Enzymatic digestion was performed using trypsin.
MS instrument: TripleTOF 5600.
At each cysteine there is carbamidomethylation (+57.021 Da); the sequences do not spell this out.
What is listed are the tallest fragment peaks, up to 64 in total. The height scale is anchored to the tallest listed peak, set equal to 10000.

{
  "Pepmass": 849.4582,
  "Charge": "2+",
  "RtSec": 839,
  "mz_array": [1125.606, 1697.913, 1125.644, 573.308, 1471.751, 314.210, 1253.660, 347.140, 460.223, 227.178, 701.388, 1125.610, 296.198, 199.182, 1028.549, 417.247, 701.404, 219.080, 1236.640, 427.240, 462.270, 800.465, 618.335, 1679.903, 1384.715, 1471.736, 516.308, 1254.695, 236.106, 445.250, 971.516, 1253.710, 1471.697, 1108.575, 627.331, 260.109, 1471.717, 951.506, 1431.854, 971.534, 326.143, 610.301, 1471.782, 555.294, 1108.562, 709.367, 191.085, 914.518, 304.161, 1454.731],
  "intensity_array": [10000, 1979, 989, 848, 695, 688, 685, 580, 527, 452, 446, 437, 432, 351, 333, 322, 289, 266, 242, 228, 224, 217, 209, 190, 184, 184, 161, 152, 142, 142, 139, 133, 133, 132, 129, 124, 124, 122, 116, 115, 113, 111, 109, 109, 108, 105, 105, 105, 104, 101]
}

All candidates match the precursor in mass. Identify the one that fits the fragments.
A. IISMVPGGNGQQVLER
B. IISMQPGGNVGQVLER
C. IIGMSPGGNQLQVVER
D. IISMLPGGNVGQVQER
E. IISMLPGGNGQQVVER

B, that is, IISMQPGGNVGQVLER. b and y ions that find a matching peak: 10 for A, 17 for B, 3 for C, 8 for D and 8 for E.

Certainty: 0.99
Explained peaks: 1125.606 is y11, 1697.913 is precursor, 573.308 is b5, 314.210 is b3, 1253.660 is y12, 347.140 is SMQ internal, 460.223 is ISMQ internal, 227.178 is b2, 701.388 is y6, 296.198 is b3-H2O, 199.182 is a2, 1028.549 is y10, 417.247 is y3, 219.080 is SM internal, 1236.640 is y12-NH3, 427.240 is b4-H2O, 800.465 is y7, 618.335 is y12-H2O 2+, 1384.715 is y13, 1471.736 is y14, 516.308 is y4, 445.250 is b4, 1108.575 is y11-NH3, 627.331 is y12 2+, 260.109 is MQ internal, 971.534 is y9, 555.294 is b5-H2O, 709.367 is b7-H2O, 191.085 is SM-CO internal, 914.518 is y8, 304.161 is y2, 1454.731 is y14-NH3